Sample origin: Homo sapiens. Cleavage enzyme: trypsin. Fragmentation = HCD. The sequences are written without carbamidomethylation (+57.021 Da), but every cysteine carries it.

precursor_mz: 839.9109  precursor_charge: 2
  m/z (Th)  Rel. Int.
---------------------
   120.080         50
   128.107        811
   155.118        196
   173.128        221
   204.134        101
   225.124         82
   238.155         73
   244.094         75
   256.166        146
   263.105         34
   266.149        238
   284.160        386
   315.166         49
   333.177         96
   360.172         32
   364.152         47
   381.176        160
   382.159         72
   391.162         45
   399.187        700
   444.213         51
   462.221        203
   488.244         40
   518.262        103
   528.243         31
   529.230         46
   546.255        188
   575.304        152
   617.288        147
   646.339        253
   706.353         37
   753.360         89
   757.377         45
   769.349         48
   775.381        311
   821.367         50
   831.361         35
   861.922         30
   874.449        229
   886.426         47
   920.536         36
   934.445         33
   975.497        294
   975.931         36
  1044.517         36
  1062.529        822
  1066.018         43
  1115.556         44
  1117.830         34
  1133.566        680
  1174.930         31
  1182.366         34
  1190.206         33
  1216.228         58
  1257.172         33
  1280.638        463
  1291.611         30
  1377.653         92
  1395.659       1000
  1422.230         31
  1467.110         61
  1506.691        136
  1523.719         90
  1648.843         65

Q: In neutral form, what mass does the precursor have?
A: M = (m/z − 1.00728) × 2 = 1677.807 Da.

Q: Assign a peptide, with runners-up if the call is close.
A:
  [Acetyl]-LQDFASTVEALEEGK, probability 99%

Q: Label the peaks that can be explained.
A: 1395.659 y13 | 1062.529 y10 | 128.107 a1 | 399.187 b3 | 1133.566 y11 | 1280.638 y12 | 284.160 b2 | 775.381 y7 | 975.497 y9 | 646.339 y6 | 266.149 b2-H2O | 874.449 y8 | 462.221 y4 | 546.255 b4 | 381.176 b3-H2O | 575.304 y5 | 617.288 b5 | 256.166 a2 | 1506.691 y14-NH3 | 518.262 a4 | 204.134 y2 | 333.177 y3 | 1377.653 y13-H2O | 1523.719 y14 | 753.360 y14-H2O^2 | 244.094 internal-QD | 382.159 b3-NH3 | 444.213 y4-H2O | 120.080 imm F | 315.166 y3-H2O | 886.426 b8-H2O | 529.230 b4-NH3 | 757.377 y7-H2O | 391.162 internal-QDF | 1115.556 y11-H2O | 1044.517 y10-H2O | 528.243 b4-H2O

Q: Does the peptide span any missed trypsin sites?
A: No site was missed.

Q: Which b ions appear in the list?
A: b2, b3, b4 and b5.